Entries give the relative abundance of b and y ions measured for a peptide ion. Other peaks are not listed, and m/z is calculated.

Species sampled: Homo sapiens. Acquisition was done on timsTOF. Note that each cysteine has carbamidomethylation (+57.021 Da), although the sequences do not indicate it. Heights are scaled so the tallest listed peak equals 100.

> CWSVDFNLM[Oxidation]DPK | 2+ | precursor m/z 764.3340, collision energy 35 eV
244.166	36	y2
347.117	100	b2
359.193	48	y3
434.149	87	b3
506.228	66	y4
533.218	57	b4
619.312	24	y5
648.245	38	b5
733.355	44	y6
795.313	21	b6
880.423	42	y7
909.356	28	b7
995.450	97	y8
1022.440	5	b8
1094.519	33	y9
1169.475	34	b9
1181.551	38	y10
1284.502	29	b10

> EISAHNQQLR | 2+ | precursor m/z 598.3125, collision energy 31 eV
288.203	53	y2
538.262	44	b5
544.320	100	y4
658.363	66	y5
795.422	41	y6
866.459	52	y7
953.491	80	y8

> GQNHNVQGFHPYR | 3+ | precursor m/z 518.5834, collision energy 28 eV
286.651	15	y4++
325.654	1	b6++
338.182	6	y2
360.185	22	y5++
388.696	17	y6++
389.683	10	b7++
418.194	13	b8++
435.235	100	y3
437.189	15	b4
452.725	16	y7++
491.728	11	b9++
502.259	14	y8++
551.232	21	b5
559.281	11	y9++
560.258	13	b10++
572.294	45	y4
627.810	71	y10++
650.300	22	b6
684.831	18	y11++
690.316	9	b12++
719.362	18	y5
776.384	26	y6
778.359	17	b7
835.381	10	b8
904.442	14	y7
982.449	20	b9
1003.511	9	y8
1117.554	13	y9

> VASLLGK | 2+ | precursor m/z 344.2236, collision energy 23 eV
204.134	30	y2
317.218	29	y3
430.302	28	y4
517.334	55	y5
588.372	100	y6

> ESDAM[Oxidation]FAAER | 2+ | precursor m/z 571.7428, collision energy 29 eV
375.199	53	y3
403.146	38	b4
446.236	100	y4
550.181	51	b5
593.304	87	y5
740.340	40	y6
811.377	46	y7
926.404	54	y8

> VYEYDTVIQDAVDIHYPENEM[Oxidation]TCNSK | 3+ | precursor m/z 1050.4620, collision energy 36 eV
263.139	78	b2
392.182	53	b3
555.245	55	b4
670.272	29	b5
763.306	75	y12++
771.320	34	b6
819.848	47	y13++
870.388	49	b7
877.361	69	y14++
983.472	16	b8
1083.957	100	y18++
1111.531	51	b9
1133.021	37	b19++
1140.499	48	y19++
1226.558	24	b10
1240.557	69	y21++
1297.595	32	b11
1379.602	40	y23++
1396.663	12	b12
1401.599	6	b23++
1444.124	35	y24++
1525.655	53	y25++

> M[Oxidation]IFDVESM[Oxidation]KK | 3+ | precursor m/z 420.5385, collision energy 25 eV
275.208	29	y2
500.244	54	y8++
509.275	27	y4
523.222	24	b4
556.786	30	y9++
638.318	100	y5
737.386	47	y6
852.413	28	y7

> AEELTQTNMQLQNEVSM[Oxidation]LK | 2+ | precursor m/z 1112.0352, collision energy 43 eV
494.264	73	y4
544.261	77	b5
593.333	70	y5
672.320	59	b6
773.368	100	b7
836.418	55	y7
964.477	81	y8
1018.451	56	b9
1077.561	63	y9
1205.620	31	y10
1630.738	33	b14

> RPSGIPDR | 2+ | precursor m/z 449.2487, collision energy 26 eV
387.199	89	y3
398.215	52	b4
511.299	63	b5
557.304	29	y5
608.352	38	b6
644.336	32	y6
723.378	100	b7
741.389	48	y7